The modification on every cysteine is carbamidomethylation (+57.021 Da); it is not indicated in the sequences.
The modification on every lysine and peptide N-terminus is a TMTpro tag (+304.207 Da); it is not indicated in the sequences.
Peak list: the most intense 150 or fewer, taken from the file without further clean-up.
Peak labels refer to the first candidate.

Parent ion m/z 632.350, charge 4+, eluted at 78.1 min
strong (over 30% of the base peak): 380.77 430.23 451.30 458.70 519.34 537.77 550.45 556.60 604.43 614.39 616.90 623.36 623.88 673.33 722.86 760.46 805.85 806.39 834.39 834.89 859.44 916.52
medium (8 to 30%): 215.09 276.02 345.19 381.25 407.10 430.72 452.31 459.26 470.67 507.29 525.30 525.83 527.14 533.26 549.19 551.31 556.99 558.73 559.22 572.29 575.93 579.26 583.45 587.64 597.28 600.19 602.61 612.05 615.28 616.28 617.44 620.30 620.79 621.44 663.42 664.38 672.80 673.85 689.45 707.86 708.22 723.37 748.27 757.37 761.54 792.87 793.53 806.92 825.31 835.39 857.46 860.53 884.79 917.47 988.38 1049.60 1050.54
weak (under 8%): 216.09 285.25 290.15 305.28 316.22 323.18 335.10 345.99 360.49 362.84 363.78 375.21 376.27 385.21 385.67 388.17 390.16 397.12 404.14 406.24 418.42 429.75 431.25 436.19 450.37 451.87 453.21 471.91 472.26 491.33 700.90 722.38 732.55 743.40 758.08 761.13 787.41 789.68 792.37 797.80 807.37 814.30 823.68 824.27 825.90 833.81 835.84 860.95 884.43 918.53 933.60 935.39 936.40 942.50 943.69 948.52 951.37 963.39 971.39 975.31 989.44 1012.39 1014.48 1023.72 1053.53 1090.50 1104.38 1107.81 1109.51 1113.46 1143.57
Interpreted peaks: y1 at 451.30 | y2 at 579.26 | y5 at 942.50 | y7++ at 556.99 | y10++ at 700.90 | y12++ at 806.39 | y13++ at 834.89 | b2 at 519.34 | b4 at 689.45 | b5 at 760.46 | b6 at 859.44 | b7 at 916.52 | b10++ at 620.79 | b12++ at 707.86 | b14++ at 792.87 | b15++ at 857.46 | b3-H2O at 614.39 | a2 at 491.33 | a3 at 604.43 | y6++ or b8++ at 507.29 | y11++ or b13++ at 757.37 | b3-H2O M+1 at 615.28 | b6 M+1 at 860.53 | b7 M+1 at 917.47 | y5 M+1 at 943.69
Candidate: DVLGAVGPLNSSVAESM(ox)QK - very strong, 99%
Theoretical neutral mass: 2525.3656 Da
Cleavages seen: 12 of 18
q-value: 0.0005
Species: Streptomyces formicae
Residues the ladder does not order: D1-V2, L3-G4, P8-L9, V13-A14, S16-M17

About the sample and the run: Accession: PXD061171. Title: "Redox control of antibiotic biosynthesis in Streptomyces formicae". The specimen is from Streptomyces formicae. Conditions of this sample: material: whole-cell biomass; medium: SFM agar; time: 5 days growth. Protease: trypsin. Fragmentation was carried out by CID, with Orbitrap Eclipse as the instrument. The fragment scans are low resolution (about ±0.5 m/z).